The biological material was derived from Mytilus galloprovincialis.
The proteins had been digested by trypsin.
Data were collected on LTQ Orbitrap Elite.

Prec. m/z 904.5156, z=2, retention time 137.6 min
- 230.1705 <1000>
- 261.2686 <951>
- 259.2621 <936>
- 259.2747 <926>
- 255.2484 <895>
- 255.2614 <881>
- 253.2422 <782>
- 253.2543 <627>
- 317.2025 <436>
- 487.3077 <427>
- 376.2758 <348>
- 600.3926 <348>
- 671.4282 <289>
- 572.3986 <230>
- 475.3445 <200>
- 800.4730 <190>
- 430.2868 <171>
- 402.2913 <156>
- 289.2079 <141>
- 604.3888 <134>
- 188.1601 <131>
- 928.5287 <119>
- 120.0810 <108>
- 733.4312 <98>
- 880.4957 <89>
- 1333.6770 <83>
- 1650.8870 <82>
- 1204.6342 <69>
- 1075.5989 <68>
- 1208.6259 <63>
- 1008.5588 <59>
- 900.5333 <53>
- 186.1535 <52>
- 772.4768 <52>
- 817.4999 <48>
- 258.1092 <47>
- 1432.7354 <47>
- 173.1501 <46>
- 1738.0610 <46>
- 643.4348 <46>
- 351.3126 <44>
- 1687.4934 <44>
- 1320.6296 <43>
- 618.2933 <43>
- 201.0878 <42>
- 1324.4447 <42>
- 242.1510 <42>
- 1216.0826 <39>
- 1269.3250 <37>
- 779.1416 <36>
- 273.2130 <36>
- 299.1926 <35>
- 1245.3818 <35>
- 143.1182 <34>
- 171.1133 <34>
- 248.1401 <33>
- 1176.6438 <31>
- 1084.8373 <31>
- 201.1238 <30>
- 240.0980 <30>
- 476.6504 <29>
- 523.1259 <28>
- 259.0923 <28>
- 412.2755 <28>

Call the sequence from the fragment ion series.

The neutral mass is 1807.017 Da for the 2+ precursor at m/z 904.5156.

The y series is read from the C-terminus and starts from water plus a proton (19.018):
y1 376.2758: +357.2580 = K(+229.16)
y2 475.3445: +99.0687 = V
y3 604.3888: +129.0443 = E
y4 733.4312: +129.0424 = E
y5 880.4957: +147.0645 = F
y6 1008.5588: +128.0631 = Q
y8 1208.6259: +200.0671 = a gap consistent with A + E
Interval from the last y ion to the full peptide (MH+): 599.40 = an unassigned stretch

From the N-terminus, the b series, with one proton (1.007) as its origin:
b1 317.2025: +316.1952 = S with the terminal +229.16
b2 430.2868: +113.0843 = L/I
b3 487.3077: +57.0209 = G
b4 600.3926: +113.0849 = L/I
b5 671.4282: +71.0356 = A
b6 800.4730: +129.0448 = E
b7 928.5287: +128.0557 = Q
b8 1075.5989: +147.0702 = F
b9 1204.6342: +129.0353 = E
b10 1333.6770: +129.0428 = E
Step from the final b ion to the whole peptide (MH+ - H2O): 456.34 = a gap consistent with K(+229.16) + V

The peptide that matches is [TMT6plex]-SLGLAEQFEEVK[TMT6plex], with a calculated mass of 1807.013 Da. These steps cannot tell L from I.

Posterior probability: 0.99
Annotation:
m/z 230.1705: intact tag
m/z 317.2025: b1
m/z 487.3077: b3
m/z 376.2758: y1
m/z 600.3926: b4
m/z 671.4282: b5
m/z 572.3986: a4
m/z 475.3445: y2
m/z 800.4730: b6
m/z 430.2868: b2
m/z 402.2913: a2
m/z 289.2079: a1
m/z 604.3888: y3
m/z 928.5287: b7
m/z 120.0810: immonium F
m/z 733.4312: y4
m/z 880.4957: y5
m/z 1333.6770: b10
m/z 1204.6342: b9
m/z 1075.5989: b8
m/z 1208.6259: y8
m/z 1008.5588: y6
m/z 900.5333: a7
m/z 772.4768: a6
m/z 643.4348: a5
m/z 242.1510: int GLA
m/z 1176.6438: a9
m/z 412.2755: b2-H2O